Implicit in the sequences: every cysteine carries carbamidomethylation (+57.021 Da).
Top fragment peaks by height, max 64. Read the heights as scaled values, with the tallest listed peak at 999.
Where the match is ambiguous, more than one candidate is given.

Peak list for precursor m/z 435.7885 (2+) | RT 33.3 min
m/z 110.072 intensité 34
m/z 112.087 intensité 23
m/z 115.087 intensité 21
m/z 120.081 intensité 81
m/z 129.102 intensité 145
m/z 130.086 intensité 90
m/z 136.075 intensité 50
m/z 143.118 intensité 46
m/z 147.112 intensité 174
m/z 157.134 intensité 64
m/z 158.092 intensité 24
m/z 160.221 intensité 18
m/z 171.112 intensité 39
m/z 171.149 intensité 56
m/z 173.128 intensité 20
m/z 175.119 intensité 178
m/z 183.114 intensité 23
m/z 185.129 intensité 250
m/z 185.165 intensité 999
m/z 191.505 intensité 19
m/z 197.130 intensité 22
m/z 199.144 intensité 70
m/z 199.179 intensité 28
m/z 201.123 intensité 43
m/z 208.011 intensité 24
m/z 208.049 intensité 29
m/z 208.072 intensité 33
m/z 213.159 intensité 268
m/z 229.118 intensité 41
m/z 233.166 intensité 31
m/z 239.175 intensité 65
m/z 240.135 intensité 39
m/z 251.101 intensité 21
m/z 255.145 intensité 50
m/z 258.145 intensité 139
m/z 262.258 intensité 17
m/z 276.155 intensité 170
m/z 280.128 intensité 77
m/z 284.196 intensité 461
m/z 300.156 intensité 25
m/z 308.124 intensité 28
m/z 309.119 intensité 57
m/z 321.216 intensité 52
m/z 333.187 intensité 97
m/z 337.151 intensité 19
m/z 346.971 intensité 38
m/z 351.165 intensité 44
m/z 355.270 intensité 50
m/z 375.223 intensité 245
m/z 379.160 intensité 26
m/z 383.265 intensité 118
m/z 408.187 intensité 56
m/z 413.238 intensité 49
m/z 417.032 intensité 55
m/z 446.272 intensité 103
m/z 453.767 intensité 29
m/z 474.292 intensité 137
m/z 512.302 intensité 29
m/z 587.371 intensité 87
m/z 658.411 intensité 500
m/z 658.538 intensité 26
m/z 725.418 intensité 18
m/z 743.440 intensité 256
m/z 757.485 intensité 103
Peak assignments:
y1 147.112
y2 276.155
y3 375.223
y4 474.292
y5 587.371
y6 658.411
y7 757.485
b2 213.159
b3 284.196
y1-H2O 129.102
y1-NH3 130.086
y2-H2O 258.145
a2 185.165
internal VA-CO 143.118
internal AL-CO 157.134
internal VA 171.112
internal VV-CO 171.149
internal AL 185.129
internal VV 199.144
internal VE-CO 201.123
internal VE 229.118
internal VALV 383.265
Ranking:
- LVALVVEK, almost certain
Mods: none | Elemental formula: C41H75N9O11 | Calculated mass: 869.5586 Da | Explained intensity: 68% | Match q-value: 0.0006 | Stretches of unproven order: none

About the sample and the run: Cleaved with trypsin. Acquisition: HCD on Q Exactive.